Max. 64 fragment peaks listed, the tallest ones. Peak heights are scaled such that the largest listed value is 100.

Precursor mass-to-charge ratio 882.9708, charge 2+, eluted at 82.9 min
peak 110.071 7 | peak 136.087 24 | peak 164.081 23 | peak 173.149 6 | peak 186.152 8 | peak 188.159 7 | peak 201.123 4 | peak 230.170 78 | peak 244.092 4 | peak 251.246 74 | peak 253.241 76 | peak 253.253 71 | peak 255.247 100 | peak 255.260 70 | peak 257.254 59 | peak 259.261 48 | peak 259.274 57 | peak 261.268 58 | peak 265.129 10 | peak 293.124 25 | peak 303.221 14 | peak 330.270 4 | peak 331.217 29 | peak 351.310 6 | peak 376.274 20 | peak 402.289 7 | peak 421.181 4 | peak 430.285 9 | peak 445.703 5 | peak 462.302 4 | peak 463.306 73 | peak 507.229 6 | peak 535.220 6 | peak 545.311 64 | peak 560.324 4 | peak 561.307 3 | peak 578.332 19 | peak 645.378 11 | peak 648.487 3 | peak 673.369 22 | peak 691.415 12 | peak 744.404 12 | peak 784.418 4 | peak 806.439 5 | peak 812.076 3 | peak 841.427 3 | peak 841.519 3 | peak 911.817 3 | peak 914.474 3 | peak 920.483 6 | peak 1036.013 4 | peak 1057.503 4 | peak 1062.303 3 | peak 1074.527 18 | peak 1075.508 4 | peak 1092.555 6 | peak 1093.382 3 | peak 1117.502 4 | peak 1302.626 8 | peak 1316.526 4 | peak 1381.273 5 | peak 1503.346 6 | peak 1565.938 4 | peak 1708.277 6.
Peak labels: 230.170 is whole tag, 303.221 is a1, 331.217 is b1, 376.274 is y1, 402.289 is a2, 430.285 is b2, 463.306 is y2, 545.311 is b3, 560.324 is y3-H2O, 561.307 is y3-NH3, 578.332 is y3, 645.378 is a4, 673.369 is b4, 691.415 is y4, 744.404 is b5, 806.439 is y5, 920.483 is y6, 1057.503 is b8-NH3, 1074.527 is b8, 1302.626 is b10
Likeliest peptide: [TMT6plex]-TVDQATNDIN[Deamidated]SK[TMT6plex] - 99%
Mods: a TMT 6/10/11-plex tag on the N-terminus, deamidation on N10 and a TMT 6/10/11-plex tag on K12
Matched intensity: 33%
Cleavages seen: 11 of 11
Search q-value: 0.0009
Protein match: ZP domain-containing protein (MGAL_10B052630, A0A8B6FDI6)
Order taken from the database: none

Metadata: This sample is of Mytilus galloprovincialis origin. Digestion was done with trypsin. Run on LTQ Orbitrap Elite.